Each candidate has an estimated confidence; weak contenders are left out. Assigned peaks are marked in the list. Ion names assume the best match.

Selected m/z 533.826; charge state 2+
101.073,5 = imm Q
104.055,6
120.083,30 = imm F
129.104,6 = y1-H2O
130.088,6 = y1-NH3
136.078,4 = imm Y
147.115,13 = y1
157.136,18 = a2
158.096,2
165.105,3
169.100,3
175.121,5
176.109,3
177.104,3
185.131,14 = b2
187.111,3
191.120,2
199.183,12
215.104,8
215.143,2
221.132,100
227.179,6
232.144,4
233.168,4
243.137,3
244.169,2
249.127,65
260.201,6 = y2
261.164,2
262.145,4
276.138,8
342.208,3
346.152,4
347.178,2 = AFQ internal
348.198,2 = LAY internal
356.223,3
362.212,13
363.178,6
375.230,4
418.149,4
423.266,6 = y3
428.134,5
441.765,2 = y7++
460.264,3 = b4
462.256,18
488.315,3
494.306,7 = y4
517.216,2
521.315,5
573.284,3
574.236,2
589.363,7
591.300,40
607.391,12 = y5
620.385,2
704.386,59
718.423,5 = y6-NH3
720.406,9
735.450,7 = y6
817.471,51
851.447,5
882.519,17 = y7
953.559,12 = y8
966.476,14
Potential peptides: {"IAFQLAYLK": "almost certain, 99%"}
Modifications: none
Bonds covered: 8 of 8
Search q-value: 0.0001
Observed mass: 1065.637 Da
Order not shown by the fragments: none
Probable co-eluting peptide: TFIIEVMGR [z=2] - y1 175.121, y2 232.144, b2 249.127, b3 362.212, y4 462.256, y5 591.300, y6 704.386, y7 817.471

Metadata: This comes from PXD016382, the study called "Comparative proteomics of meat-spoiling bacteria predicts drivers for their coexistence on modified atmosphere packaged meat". Sample details: material: bacterial cells; medium: meat simulation medium; time: exponential growth phase. Proteins were subjected to digestion with trypsin. Acquisition: HCD on Q Exactive HF-X.